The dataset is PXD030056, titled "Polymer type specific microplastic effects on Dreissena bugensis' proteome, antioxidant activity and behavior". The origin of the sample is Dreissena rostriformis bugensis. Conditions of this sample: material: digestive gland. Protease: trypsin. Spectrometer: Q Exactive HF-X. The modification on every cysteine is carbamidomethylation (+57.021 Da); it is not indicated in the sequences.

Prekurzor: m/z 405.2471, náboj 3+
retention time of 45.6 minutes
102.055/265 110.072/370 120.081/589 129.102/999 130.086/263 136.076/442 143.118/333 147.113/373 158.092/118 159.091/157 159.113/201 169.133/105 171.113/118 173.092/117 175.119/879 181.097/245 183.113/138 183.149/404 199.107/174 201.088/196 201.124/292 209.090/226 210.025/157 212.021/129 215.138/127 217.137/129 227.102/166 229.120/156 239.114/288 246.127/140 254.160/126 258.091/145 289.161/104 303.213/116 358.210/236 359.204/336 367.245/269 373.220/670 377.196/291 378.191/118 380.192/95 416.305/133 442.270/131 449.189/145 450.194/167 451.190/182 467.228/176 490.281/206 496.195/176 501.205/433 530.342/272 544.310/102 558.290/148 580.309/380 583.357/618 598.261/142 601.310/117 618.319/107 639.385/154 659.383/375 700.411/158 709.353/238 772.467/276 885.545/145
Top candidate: KAELLENLKR
Confidence in the match: confident
Precursor error: +0.4 ppm | Matched intensity: 18% | Bonds covered: 7 of 9 | Residues the ladder does not order: K1-E3
Assigned peaks:
102.055/265 [Imm-E] 110.072/370 [n/a] 120.081/589 [n/a] 129.102/999 [n/a] 130.086/263 [n/a] 136.076/442 [n/a] 143.118/333 [n/a] 147.113/373 [n/a] 158.092/118 [y1-NH3] 159.091/157 [n/a] 159.113/201 [n/a] 169.133/105 [n/a] 171.113/118 [n/a] 173.092/117 [n/a] 175.119/879 [y1] 181.097/245 [n/a] 183.113/138 [b2-NH3] 183.149/404 [n/a] 199.107/174 [n/a] 201.088/196 [n/a] 201.124/292 [n/a] 209.090/226 [n/a] 210.025/157 [n/a] 212.021/129 [n/a] 215.138/127 [n/a] 217.137/129 [n/a] 227.102/166 [n/a] 229.120/156 [n/a] 239.114/288 [n/a] 246.127/140 [n/a] 254.160/126 [n/a] 258.091/145 [n/a] 289.161/104 [n/a] 303.213/116 [y2] 358.210/236 [n/a] 359.204/336 [n/a] 367.245/269 [n/a] 373.220/670 [n/a] 377.196/291 [n/a] 378.191/118 [n/a] 380.192/95 [n/a] 416.305/133 [y3] 442.270/131 [b4] 449.189/145 [n/a] 450.194/167 [n/a] 451.190/182 [n/a] 467.228/176 [n/a] 490.281/206 [n/a] 496.195/176 [n/a] 501.205/433 [n/a] 530.342/272 [y4] 544.310/102 [n/a] 558.290/148 [n/a] 580.309/380 [n/a] 583.357/618 [n/a] 598.261/142 [n/a] 601.310/117 [n/a] 618.319/107 [n/a] 639.385/154 [n/a] 659.383/375 [y5] 700.411/158 [n/a] 709.353/238 [n/a] 772.467/276 [y6] 885.545/145 [y7]